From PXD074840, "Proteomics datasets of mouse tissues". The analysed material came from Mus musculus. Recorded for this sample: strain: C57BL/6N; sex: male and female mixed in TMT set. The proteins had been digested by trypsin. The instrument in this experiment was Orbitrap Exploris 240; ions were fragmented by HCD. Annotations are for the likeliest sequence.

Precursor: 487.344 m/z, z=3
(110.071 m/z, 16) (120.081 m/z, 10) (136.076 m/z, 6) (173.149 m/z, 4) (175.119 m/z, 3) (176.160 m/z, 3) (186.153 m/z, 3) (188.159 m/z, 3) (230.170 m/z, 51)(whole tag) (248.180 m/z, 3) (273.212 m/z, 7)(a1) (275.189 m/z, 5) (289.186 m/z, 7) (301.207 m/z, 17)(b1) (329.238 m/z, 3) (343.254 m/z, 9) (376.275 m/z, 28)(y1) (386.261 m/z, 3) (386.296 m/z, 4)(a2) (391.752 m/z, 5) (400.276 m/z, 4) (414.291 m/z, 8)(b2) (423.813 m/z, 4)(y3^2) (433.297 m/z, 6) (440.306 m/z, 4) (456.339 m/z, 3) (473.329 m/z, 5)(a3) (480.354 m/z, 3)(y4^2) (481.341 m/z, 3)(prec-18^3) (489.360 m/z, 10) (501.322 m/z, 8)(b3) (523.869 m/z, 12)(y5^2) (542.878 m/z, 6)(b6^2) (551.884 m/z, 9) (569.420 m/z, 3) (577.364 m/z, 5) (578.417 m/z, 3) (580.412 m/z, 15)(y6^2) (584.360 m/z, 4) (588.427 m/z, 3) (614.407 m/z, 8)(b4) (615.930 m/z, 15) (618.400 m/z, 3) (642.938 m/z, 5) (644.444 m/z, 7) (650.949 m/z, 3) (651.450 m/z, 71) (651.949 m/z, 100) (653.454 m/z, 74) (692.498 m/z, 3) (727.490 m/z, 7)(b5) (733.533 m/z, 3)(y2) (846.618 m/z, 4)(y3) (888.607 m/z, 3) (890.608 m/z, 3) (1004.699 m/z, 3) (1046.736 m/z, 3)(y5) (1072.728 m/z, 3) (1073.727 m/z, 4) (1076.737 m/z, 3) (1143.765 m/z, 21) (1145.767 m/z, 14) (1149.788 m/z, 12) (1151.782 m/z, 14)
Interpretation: (tmt)-ALSLLK(tmt)K(tmt) - confident
Share of listed intensity explained: 28% | Source protein: Lon protease homolog, mitochondrial (Lonp1, Q8CGK3) | Residues the ladder does not order: none